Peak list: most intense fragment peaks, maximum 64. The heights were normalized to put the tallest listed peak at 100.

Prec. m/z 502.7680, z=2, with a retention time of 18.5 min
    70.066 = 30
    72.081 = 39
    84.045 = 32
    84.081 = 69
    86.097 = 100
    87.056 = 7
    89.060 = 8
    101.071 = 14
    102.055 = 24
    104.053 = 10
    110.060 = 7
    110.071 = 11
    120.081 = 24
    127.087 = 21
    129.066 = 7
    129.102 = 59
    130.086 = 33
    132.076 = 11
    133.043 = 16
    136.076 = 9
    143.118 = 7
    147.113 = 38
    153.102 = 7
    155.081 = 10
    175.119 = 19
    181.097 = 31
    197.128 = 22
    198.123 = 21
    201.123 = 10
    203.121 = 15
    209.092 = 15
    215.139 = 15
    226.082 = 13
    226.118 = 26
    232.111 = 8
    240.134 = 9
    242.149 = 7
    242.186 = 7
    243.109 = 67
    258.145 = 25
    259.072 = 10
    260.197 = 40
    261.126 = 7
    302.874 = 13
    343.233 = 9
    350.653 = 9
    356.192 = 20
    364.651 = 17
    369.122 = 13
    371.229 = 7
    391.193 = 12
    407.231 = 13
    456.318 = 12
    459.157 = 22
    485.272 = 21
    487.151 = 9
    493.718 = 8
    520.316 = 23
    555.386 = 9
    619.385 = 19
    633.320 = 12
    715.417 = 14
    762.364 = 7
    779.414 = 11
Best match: (+26)-QAC(cam)VLM(ox)IK (confidence 85%)
Mods: an acetaldehyde adduct on the N-terminus, carbamidomethylation on C3 and oxidation on M6
Calculated mass: 1003.5195 Da
Share of listed intensity explained: 54%
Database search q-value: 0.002
From protein: Myosin-9 (Myh9, Q8VDD5)
Protein's organism: Mus musculus
Measured neutral mass: 1003.521 Da
Order not shown by the fragments: none
Peak assignments:
mz,ion
147.113,y1 +K
260.197,y2 +I
407.231,y3 +M(ox)
520.316,y4 +L
619.385,y5 +V
779.414,y6 +C(cam)
155.081,b1 +(+26)-Q
226.118,b2 +A
129.102,y1-18
130.086,y1-17
242.186,y2-18
343.233,y3-64
456.318,y4-64
555.386,y5-64
715.417,y6-64
209.092,b2-17
369.122,b3-17
127.087,a1
198.123,a2
72.081,Imm-V
84.045,Imm-Q-17
84.081,Imm-K-17
86.097,Imm-L/I
101.071,Imm-Q
104.053,Imm-M
133.043,Imm-C(cam)

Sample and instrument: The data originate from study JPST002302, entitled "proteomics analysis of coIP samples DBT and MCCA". Taxonomy: Mus musculus. Experimental condition: treatment: IgG control pull-down. Digestion enzyme: trypsin. Spectra from Q Exactive, fragmentation method HCD.